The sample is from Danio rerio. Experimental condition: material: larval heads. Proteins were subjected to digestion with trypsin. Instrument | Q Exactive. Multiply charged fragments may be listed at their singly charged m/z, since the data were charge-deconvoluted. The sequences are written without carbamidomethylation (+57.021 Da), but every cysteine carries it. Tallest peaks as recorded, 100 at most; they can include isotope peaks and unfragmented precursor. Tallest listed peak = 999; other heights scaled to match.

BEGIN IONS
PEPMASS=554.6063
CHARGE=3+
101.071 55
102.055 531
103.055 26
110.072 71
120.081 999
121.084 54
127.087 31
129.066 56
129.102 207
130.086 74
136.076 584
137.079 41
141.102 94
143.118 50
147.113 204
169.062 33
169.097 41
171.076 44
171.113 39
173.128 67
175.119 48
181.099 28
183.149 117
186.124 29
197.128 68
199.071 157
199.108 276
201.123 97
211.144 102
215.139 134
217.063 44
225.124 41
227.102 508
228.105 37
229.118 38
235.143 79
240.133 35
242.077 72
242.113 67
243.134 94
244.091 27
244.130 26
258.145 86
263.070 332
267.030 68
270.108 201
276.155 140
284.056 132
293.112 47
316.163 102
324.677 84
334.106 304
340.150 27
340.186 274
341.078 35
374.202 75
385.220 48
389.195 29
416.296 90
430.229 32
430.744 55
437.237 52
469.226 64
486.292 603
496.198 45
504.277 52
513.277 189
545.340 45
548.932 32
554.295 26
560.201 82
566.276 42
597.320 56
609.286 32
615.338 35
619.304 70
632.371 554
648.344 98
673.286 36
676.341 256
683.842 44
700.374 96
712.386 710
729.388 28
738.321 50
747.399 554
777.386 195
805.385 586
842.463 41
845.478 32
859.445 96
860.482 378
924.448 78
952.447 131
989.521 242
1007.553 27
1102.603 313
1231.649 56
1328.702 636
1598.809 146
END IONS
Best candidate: M(+15.99)DAPEIELDSELRK 99%
Calculated monoisotopic mass: 1660.7978 Da; Precursor error: -0.4 ppm; Explained intensity: 40%; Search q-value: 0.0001; Protein match: Titin isoform X1 (ttn.2, A0AC58GHF7); Residues: 22717-22730; Organism: Danio rerio; Stretches of unproven order: M1-D2, L12-R13
Annotation: imm. E = 102.055 | y1-H2O = 129.102 | y1-NH3 = 130.086 | y1 = 147.113 | b2-CH4SO = 199.071 | b2 = 263.070 | b3-CH4SO = 270.108 | b3 = 334.106 | PEI internal = 340.186 | y6++ = 374.202 | y3 = 416.296 | y7++ = 430.744 | PEIE internal = 469.226 | y4 = 545.340 | parent-NH3+++ = 548.932 | b5 = 560.201 | b6-CH4SO = 609.286 | y5-NH3 = 615.338 | y5 = 632.371 | b6 = 673.286 | y12++ = 700.374 | y6-H2O = 729.388 | y6 = 747.399 | y7 = 860.482 | y8 = 989.521 | y9 = 1102.603 | y10 = 1231.649 | y11 = 1328.702